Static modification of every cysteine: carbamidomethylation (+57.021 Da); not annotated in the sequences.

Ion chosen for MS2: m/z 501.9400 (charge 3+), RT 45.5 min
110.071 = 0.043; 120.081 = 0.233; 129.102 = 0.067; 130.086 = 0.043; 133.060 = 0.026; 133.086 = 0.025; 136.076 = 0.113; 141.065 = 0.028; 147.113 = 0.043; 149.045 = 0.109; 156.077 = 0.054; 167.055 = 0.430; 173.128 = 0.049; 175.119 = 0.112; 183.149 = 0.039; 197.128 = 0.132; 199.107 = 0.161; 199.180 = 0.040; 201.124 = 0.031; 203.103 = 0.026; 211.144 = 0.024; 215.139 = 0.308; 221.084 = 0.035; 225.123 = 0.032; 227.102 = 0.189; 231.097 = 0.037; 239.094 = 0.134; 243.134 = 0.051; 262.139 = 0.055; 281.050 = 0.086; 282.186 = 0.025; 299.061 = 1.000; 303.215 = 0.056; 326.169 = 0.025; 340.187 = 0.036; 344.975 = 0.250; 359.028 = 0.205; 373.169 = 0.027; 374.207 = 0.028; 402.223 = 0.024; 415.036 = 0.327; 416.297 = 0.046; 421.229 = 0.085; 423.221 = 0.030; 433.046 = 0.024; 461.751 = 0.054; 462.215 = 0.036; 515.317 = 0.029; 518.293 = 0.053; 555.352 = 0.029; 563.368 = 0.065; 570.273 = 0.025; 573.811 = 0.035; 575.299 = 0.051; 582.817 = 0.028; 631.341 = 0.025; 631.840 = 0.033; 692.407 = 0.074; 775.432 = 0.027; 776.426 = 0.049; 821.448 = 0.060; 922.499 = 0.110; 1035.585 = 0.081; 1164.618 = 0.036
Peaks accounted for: 215.139 [a2+]; 120.081 [immonium F]; 175.119 [y1+]; 922.499 [y7+]; 421.229 [y10+++]; 1035.585 [y8+]; 692.407 [y5+]; 563.368 [y4+]; 821.448 [y6+]; 303.215 [y2+]; 461.751 [y7++]; 518.293 [y8++]; 243.134 [b2+]; 416.297 [y3+]; 1164.618 [y9+]; 340.187 [b3+]; 573.811 [y9-H2O++]; 631.840 [y10++ 13C]; 225.123 [b2-H2O+]; 582.817 [y9++]; 631.341 [y10++]; 282.186 [y4++]; 570.273 [internal PELTE]; 402.223 [y6-H2O++]
Shortlist:
* ELPELTEEFIKR [very high]
Chemical formula: C68H110N16O22; Error: +0.1 ppm; Backbone bonds with an ion: 10 of 11; Residues whose order the peaks leave open: E1-L2

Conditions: Proteins were proteolysed with trypsin. Instrument: Q Exactive (fragmentation by HCD).